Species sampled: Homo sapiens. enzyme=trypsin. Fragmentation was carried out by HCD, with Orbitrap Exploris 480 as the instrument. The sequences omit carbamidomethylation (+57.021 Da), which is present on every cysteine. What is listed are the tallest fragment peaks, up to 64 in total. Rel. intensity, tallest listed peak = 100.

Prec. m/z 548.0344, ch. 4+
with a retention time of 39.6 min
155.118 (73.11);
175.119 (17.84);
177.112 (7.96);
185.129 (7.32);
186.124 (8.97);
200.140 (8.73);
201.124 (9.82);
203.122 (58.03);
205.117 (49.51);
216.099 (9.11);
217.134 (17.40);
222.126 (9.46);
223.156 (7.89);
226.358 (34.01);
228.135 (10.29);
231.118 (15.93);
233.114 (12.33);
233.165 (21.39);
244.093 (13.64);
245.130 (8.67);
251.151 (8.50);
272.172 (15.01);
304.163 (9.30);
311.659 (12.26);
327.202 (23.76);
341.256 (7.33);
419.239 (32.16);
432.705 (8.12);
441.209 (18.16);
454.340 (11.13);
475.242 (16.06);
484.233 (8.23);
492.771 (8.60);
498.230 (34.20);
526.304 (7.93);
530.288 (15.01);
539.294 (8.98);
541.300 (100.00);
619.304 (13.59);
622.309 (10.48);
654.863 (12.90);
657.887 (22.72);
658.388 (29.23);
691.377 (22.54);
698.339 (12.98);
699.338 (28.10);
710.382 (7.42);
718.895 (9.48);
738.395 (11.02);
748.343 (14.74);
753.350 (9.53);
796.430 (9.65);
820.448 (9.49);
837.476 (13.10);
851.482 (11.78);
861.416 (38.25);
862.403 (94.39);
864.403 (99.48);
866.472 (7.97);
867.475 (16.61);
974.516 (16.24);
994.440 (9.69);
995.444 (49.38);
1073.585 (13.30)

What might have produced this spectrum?
HISHFMQNIPFPSPQRPR (confident)

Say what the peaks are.
175.119 is y1, 223.156 is a2, 251.151 is b2, 272.172 is y2, 311.659 is b5^2, 419.239 is y7^2, 441.209 is b7^2, 475.242 is b4, 492.771 is y8^2, 498.230 is b8^2, 541.300 is y9^2, 622.309 is b5, 654.863 is y11^2, 710.382 is y12-NH3^2, 718.895 is y12^2, 753.350 is b6, 820.448 is y7-NH3, 837.476 is y7, 995.444 is b8

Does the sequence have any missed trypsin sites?
Missed sites: 0.